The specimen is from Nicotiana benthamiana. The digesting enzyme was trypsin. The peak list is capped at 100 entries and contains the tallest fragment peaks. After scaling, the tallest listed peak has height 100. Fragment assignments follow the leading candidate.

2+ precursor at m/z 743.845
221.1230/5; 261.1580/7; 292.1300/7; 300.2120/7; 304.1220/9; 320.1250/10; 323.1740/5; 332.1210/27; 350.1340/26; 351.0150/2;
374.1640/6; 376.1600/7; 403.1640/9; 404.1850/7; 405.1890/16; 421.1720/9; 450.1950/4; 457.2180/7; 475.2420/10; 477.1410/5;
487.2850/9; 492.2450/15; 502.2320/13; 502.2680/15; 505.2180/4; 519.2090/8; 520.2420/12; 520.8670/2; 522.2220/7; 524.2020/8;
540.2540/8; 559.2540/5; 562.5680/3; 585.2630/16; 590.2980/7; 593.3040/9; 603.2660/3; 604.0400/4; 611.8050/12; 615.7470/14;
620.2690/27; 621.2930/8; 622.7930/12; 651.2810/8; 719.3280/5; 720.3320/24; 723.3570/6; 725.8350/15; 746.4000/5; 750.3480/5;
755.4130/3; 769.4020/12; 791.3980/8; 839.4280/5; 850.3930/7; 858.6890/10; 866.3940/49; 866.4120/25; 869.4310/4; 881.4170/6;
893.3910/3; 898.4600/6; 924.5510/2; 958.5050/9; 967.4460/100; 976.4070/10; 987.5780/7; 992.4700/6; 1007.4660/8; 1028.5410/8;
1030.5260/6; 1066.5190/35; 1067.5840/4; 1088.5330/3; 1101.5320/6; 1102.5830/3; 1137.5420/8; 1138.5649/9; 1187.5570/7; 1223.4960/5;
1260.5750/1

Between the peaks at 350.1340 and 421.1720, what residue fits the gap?
Observed 71.0380, residue mass 71.0371, matched to alanine (A).

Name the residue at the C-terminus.
R, arginine.

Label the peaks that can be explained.
404.19 [y3 +NDR], 519.21 [y4 +D], 620.27 [y5 +T], 719.33 [y6 +V], 866.39 [y7 +F], 967.45 [y8 +T], 1066.52 [y9 +V], 1137.54 [y10 +A], 350.13 [b3 +EGY], 421.17 [b4 +A], 520.24 [b5 +V], 621.29 [b6 +T], 332.12 [b3-H2O], 403.16 [b4-H2O], 502.23 [b5-H2O], 603.27 [b6-H2O], 750.35 [b7-H2O], 492.25 [a5], 292.13 [internal-GYA]

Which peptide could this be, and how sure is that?
EGYAVTFVTDNDR
Probability correct: 0.99

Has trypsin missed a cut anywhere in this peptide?
Missed sites: 0.

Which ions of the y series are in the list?
y3, y4, y5, y6, y7, y8, y9 and y10.

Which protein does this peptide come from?
DEAD-box ATP-dependent RNA helicase 28 (LOC104244470, A0A1U7Y238, Nicotiana sylvestris), residues 478 to 490 (shared; other genes: 2).

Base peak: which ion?
m/z 967.4460: y8, the last 8 residues (TFVTDNDR), charge 1+.